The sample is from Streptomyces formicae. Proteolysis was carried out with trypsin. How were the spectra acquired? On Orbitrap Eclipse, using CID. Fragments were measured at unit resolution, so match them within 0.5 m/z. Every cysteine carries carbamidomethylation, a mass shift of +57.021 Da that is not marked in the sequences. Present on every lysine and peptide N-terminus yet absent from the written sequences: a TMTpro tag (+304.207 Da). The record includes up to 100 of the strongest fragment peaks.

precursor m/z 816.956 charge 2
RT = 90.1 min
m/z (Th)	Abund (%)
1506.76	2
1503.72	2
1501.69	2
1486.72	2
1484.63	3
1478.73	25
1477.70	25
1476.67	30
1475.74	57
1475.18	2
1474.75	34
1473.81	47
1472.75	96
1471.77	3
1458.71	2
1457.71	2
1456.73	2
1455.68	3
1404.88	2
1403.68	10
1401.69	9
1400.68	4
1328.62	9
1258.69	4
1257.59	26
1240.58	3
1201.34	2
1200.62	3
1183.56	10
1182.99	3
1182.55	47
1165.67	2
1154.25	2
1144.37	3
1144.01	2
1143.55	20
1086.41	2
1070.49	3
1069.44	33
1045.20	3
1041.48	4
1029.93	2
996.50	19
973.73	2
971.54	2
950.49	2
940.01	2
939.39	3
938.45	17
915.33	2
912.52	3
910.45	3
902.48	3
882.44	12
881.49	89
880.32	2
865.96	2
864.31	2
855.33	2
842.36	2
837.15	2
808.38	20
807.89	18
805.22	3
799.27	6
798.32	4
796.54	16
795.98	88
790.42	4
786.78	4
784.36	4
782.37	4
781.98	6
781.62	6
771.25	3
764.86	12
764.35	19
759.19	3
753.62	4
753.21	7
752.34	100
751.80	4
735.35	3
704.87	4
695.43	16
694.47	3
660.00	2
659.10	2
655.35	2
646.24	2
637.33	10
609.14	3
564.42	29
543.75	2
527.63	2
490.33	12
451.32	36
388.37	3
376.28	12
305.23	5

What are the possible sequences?
ANFDWMLK
Confidence: 0.99

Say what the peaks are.
376.28 (b1); 451.32 (y1); 490.33 (b2); 564.42 (y2); 637.33 (b3); 695.43 (y3); 735.35 (b4-17); 752.34 (b4); 753.21 (b4 13C); 807.89 (parent-18^2); 881.49 (y4); 882.44 (y4 13C); 910.45 (a5); 938.45 (b5); 939.39 (b5 13C); 996.50 (y5); 1041.48 (a6); 1069.44 (b6); 1070.49 (b6 13C); 1143.55 (y6); 1182.55 (b7); 1240.58 (y7-17); 1257.59 (y7); 1258.69 (y7 13C)